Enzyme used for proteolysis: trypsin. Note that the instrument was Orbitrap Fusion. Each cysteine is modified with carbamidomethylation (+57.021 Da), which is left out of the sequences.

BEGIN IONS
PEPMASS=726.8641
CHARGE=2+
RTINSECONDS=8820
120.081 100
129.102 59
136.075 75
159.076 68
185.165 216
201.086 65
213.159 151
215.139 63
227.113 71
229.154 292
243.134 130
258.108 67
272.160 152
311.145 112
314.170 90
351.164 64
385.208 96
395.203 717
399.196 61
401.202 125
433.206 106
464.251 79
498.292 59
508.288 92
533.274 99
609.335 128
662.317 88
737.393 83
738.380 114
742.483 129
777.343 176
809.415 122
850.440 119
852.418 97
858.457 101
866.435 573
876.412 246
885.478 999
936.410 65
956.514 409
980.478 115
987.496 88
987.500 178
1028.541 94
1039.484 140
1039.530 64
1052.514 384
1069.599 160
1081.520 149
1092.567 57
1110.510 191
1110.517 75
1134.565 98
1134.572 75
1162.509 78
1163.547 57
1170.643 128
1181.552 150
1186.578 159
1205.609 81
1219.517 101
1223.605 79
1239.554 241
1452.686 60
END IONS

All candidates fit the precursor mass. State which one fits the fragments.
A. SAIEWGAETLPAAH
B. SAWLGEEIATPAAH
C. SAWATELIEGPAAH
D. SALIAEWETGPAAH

A
Matched b and y ions: 12 for A, 4 for B, 3 for C and 5 for D.

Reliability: 0.99
Annotated peaks: y4 (395.203); y9 (866.435); y10 (1052.514); b3 (272.160); y11 (1181.552); y6 (609.335); b4 (401.202); y8 (809.415); y7 (738.380); y5 (508.288); internal AIE (314.170); y2 (227.113); b2 (159.076); internal GAE (258.108); y11-H2O (1163.547)